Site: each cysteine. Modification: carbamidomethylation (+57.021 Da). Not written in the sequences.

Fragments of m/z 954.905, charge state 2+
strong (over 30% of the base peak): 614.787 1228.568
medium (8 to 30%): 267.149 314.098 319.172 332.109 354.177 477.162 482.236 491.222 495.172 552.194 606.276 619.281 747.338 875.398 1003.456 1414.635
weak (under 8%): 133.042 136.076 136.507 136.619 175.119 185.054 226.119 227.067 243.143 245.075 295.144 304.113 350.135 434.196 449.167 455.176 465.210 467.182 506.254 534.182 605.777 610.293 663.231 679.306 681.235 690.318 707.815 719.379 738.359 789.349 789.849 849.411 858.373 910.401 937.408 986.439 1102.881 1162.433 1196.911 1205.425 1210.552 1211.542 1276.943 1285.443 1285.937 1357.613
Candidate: [Acetyl]-SDSYGEPQQQGAQGDGSR 0.99
PTMs: acetylation on the N-terminus | Calculated monoisotopic mass: 1907.7882 Da
What each peak is: 136.08 Imm-Y; 175.12 y1; 226.12 internal-PQ; 227.07 b2-H2O; 245.08 b2; 304.11 a3; 314.10 b3-H2O; 319.17 y3; 332.11 b3; 350.14 internal-YGE; 354.18 internal-PQQ; 434.20 y4; 477.16 b4-H2O; 482.24 internal-PQQQ; 491.22 y5; 495.17 b4; 534.18 b5-H2O; 552.19 b5; 605.78 y12-H2O++; 606.28 y12-NH3++; 610.29 internal-PQQQGA; 614.79 y12++; 619.28 y6; 663.23 b6-H2O; 679.31 y13++; 681.24 b6; 690.32 y7; 707.82 y14++; 747.34 y8; 789.35 y15++; 789.85 y15++ M+1; 858.37 y9-NH3; 875.40 y9; 1003.46 y10; 1210.55 y12-H2O; 1211.54 y12-NH3; 1228.57 y12; 1357.61 y13; 1414.64 y14

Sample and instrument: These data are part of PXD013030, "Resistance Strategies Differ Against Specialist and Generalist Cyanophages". Sample details: organism: Synechococcus; treatment: cyanophage infection. The protein sample was treated with trypsin for digestion. Setup: Q Exactive, HCD.